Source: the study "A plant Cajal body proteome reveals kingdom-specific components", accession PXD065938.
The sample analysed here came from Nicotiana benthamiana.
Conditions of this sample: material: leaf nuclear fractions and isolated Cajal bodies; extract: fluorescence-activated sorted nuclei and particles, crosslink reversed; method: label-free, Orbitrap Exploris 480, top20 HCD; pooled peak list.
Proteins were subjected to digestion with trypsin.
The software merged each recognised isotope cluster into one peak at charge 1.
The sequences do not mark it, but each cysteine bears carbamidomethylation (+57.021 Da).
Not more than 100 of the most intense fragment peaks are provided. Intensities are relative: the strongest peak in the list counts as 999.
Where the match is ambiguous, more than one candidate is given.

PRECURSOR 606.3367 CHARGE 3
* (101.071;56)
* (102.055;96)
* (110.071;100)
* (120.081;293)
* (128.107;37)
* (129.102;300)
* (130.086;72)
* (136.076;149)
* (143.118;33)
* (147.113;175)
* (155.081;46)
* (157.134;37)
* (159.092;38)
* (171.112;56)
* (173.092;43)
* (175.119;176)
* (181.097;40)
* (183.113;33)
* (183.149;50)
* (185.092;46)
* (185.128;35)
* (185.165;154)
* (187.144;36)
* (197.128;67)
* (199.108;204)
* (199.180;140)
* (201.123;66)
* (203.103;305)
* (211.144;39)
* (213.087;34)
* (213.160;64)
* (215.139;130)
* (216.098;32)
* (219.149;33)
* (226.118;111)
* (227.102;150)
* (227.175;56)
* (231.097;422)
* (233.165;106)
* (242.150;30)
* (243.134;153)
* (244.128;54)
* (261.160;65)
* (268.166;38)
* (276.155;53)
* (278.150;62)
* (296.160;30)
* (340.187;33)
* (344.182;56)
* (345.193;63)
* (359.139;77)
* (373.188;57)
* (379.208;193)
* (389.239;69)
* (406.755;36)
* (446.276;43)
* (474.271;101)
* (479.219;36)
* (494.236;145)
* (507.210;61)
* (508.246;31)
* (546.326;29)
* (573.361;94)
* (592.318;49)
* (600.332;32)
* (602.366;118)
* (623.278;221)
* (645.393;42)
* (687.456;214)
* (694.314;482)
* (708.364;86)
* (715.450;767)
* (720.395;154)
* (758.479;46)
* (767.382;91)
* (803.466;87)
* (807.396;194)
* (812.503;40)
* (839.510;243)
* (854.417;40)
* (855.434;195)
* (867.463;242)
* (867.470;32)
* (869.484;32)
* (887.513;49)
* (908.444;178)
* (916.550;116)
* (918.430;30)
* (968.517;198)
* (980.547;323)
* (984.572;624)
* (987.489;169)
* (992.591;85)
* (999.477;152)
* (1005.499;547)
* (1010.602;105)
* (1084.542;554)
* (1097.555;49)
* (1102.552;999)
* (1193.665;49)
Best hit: KIFVGGLPPTLAEDGFR, 99%
Mods: none | Calculated monoisotopic mass: 1815.9883 Da | Precursor error: -0.0 ppm | Intensity explained: 50% | Bonds covered: 10 of 16 | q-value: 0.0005 | Measured neutral mass: 1815.988 Da
Fragment annotation:
mz,ion
102.055,E immonium
120.081,F immonium
143.118,internal GL-CO
157.134,internal LA-CO
171.112,internal GL
175.119,y1
181.097,internal PT-H2O
183.149,internal LP-CO
185.128,internal LA
187.144,internal TL-CO
197.128,internal TL-H2O
199.108,internal PT
211.144,internal LP
215.139,internal TL
233.165,internal IF-CO
261.160,internal IF
268.166,internal GLP
278.150,internal PPT-H2O
296.160,internal PPT
379.208,y3
406.755,b8(2+)
446.276,b9-H2O(2+)
494.236,y4
600.332,precursor-H2O(3+)
602.366,b6
623.278,y5
687.456,a7
694.314,y6
715.450,b7
807.396,y7
812.503,b8
908.444,y8
987.489,y9-H2O
992.591,b10-H2O
1005.499,y9
1010.602,b10
1084.542,y10-H2O
1102.552,y10